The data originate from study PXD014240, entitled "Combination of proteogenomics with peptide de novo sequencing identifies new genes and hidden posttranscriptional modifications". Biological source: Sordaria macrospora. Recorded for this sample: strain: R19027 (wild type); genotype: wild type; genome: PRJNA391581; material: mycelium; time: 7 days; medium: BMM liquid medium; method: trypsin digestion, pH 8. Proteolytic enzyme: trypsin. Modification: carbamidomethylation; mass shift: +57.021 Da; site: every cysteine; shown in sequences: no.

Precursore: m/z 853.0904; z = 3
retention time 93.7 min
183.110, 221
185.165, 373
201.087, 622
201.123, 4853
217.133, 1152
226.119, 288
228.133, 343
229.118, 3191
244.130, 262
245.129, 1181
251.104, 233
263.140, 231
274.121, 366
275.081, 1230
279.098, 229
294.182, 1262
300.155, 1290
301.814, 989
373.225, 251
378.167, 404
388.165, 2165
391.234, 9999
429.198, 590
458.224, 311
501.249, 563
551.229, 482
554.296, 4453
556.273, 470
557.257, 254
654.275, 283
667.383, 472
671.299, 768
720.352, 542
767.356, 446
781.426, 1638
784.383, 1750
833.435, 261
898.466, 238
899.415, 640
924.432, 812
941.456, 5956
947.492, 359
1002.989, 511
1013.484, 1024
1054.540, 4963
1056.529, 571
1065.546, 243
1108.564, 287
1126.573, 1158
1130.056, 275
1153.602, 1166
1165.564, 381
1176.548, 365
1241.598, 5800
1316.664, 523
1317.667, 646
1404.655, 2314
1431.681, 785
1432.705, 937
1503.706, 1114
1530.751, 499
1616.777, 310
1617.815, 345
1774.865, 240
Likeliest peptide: DLAEQNIDKVDYVICNLYPFK [near certain, 99%]
Molecular formula: C116H177N27O36S
Calculated mass: 2556.2570 Da
Precursor mass error: -3.0 ppm
Share of listed intensity explained: 88%
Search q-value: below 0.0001
Protein: MGS-like domain-containing protein (SMACR_05730, A0A8S8ZBR0)
Protein's organism: Sordaria macrospora
Measured neutral mass: 2556.249 Da
Fragment matches:
m/z 294.182: y(2)
m/z 391.234: y(3)
m/z 554.296: y(4)
m/z 667.383: y(5)
m/z 781.426: y(6)
m/z 941.456: y(7)
m/z 1054.540: y(8)
m/z 1153.602: y(9)
m/z 1316.664: y(10)
m/z 1431.681: y(11)
m/z 1530.751: y(12)
m/z 229.118: b(2)
m/z 300.155: b(3)
m/z 429.198: b(4)
m/z 557.257: b(5)
m/z 671.299: b(6)
m/z 784.383: b(7)
m/z 899.415: b(8)
m/z 1126.573: b(10)
m/z 1241.598: b(11)
m/z 1404.655: b(12)
m/z 373.225: y(3)-H2O
m/z 924.432: y(7)-NH3
m/z 1056.529: y(17)-NH3 2+
m/z 654.275: b(6)-NH3
m/z 767.356: b(7)-NH3
m/z 1108.564: b(10)-H2O
m/z 201.123: a(2)
m/z 201.087: int(AE)
m/z 217.133: int(PF-CO)
m/z 228.133: int(NI)
m/z 244.130: int(DK)
m/z 245.129: int(PF)
m/z 251.104: int(DY-CO)
m/z 263.140: int(YV)
m/z 274.121: int(IC)
m/z 275.081: int(CN)
m/z 279.098: int(DY)
m/z 378.167: int(VDY)
m/z 388.165: int(ICN)
m/z 458.224: int(DKVD)
m/z 501.249: int(ICNL)
m/z 551.229: int(CNLY)
m/z 1317.667: y(10) isotope